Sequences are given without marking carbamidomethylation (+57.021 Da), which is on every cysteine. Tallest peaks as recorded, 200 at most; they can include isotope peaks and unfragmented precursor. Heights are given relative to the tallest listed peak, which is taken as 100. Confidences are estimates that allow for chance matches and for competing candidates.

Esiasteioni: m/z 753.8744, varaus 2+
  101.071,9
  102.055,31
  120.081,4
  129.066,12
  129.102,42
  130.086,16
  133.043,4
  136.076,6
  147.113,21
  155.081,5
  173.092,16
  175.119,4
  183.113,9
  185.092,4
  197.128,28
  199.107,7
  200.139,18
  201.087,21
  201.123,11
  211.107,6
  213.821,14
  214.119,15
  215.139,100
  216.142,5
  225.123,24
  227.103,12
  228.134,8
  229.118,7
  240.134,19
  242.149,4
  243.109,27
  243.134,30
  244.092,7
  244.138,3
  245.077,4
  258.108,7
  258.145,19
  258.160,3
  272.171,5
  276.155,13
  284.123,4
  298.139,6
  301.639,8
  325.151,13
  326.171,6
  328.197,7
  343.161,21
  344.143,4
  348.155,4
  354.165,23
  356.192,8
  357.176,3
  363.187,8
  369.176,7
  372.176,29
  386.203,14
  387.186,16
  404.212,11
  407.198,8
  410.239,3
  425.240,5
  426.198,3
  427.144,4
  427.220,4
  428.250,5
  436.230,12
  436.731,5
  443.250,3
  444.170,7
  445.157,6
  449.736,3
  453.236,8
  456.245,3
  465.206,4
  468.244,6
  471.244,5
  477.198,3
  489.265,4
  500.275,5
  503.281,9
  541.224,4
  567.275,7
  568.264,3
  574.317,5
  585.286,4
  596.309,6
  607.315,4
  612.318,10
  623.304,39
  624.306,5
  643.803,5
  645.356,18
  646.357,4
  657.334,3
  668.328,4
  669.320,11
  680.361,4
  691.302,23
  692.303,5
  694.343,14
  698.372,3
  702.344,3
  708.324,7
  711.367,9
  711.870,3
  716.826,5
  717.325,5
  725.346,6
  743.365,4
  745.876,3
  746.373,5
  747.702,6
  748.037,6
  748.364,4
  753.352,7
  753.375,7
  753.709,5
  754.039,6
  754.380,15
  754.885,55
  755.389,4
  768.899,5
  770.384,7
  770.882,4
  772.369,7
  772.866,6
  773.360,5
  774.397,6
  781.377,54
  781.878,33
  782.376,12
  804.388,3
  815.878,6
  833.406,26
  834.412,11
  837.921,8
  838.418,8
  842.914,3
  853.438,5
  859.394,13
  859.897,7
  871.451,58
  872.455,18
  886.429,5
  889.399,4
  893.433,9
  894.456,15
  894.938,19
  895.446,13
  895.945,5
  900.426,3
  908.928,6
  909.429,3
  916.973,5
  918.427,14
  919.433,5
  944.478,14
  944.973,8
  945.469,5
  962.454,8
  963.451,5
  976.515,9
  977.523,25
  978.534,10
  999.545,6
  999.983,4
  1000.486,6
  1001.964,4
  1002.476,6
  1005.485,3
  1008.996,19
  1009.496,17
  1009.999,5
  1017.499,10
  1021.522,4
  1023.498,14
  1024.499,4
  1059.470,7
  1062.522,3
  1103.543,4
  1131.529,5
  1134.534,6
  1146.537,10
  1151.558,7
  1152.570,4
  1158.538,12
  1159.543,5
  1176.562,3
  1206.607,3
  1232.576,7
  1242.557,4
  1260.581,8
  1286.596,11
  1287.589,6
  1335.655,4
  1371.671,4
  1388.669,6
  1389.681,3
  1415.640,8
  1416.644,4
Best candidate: AGNLQESLAPYSEK
Certainty: 99%
Modifications: none
Molecular formula: C65H103N17O24
Calculated monoisotopic mass: 1505.7362 Da
Error: -1.3 ppm
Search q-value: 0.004
Cleavage: one end was not made by the enzyme
Residues the ladder does not order: A1-G2, P10-Y11
Marked peaks:
- a2, 101.071
- Imm-E, 102.055
- b2, 129.066
- y1-H2O, 129.102
- y1-NH3, 130.086
- Imm-Y, 136.076
- y1, 147.113
- b3, 243.109
- y2-H2O, 258.145
- y2, 276.155
- a4, 328.197
- b4, 356.192
- y3, 363.187
- y7^2, 404.212
- y10-H2O^2, 567.275
- y5, 623.304
- y5 iso1, 624.306
- y6, 694.343
- y8, 894.456
- y9-H2O, 1005.485
- y9, 1023.498
- y9 iso1, 1024.499
- y10-NH3, 1134.534
- y10, 1151.558
- y10 iso1, 1152.570

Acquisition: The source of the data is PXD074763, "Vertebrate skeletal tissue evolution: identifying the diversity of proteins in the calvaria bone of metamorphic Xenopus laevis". This one is from Xenopus laevis. Proteins were cut into peptides with trypsin. The instrument in this experiment was Q Exactive HF-X; ions were fragmented by HCD.